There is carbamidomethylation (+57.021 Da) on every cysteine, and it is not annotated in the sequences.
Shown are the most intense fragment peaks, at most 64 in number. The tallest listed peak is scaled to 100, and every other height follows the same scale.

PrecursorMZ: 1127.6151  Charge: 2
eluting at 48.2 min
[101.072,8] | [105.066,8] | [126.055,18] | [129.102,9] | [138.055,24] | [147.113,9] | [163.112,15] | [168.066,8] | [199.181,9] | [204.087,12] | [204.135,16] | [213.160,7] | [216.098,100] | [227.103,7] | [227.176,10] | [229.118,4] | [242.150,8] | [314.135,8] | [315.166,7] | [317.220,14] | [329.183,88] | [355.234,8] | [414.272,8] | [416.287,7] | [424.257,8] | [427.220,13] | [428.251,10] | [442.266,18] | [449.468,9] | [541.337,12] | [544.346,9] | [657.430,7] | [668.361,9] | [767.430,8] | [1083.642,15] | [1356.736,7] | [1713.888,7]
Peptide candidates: {"SQLIVVEEGSEPSELLQVLGK": "99%"}
Modified residues: none
Calculated monoisotopic mass: 2253.2104 Da
Mass error: +2.3 ppm
Matched intensity: 78%
Backbone bonds with an ion: 12 of 20
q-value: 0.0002
Source protein: Scinderin (SCIN, A0A3Q2KS36)
Residues: 206-226
Protein's organism: Equus caballus
Order taken from the database: S1-Q2, V6-E8, G9-E11, P12-L15
Interpreted peaks:
| m/z | ion |
|---|---|
| 101.072 | imm(Q) |
| 129.102 | y1-H2O |
| 147.113 | y1 |
| 199.181 | LI-CO internal |
| 204.135 | y2 |
| 213.160 | IV internal |
| 216.098 | b2 |
| 227.103 | EP internal |
| 227.176 | LI internal |
| 229.118 | VE internal |
| 242.150 | QL internal |
| 314.135 | SEP internal |
| 317.220 | y3 |
| 329.183 | b3 |
| 355.234 | QLI internal |
| 414.272 | a4 |
| 416.287 | y4 |
| 424.257 | b4-H2O |
| 427.220 | PSEL internal |
| 442.266 | b4 |
| 541.337 | b5 |
| 544.346 | y5 |
| 657.430 | y6 |
| 668.361 | PSELLQ internal |
| 1083.642 | y10 |
| 1356.736 | y13 |
| 1713.888 | y16 |

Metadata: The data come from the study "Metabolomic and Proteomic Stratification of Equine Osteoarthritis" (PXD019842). In terms of species, the sample is from Equus caballus. The proteins underwent trypsin digestion. Instrument of acquisition: Q Exactive.